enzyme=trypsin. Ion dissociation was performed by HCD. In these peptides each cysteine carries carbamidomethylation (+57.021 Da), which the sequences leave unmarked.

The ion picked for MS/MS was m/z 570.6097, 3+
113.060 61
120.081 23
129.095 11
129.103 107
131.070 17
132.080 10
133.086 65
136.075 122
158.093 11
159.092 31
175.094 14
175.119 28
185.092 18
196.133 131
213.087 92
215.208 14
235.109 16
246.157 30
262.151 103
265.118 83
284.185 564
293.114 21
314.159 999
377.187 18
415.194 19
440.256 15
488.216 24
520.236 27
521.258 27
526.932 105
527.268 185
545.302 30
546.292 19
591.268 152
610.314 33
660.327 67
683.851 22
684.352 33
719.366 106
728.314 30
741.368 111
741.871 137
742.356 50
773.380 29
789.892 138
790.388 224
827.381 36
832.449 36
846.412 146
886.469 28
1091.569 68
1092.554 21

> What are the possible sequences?
#1 MPDFQSTALKAEESR	confident

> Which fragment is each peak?
120.081 → Imm-F
158.093 → y1-17
175.119 → y1
262.151 → y2
488.216 → int PDFQ
520.236 → y4
526.932 → y14^3
527.268 → y14^3+i
546.292 → y10^2
591.268 → y5
610.314 → y11^2
660.327 → b12^2
683.851 → y12^2
684.352 → y12^2+i
719.366 → y6
741.368 → y13^2
741.871 → y13^2+i
789.892 → y14^2
790.388 → y14^2+i
832.449 → y7
886.469 → y8-17
1091.569 → y10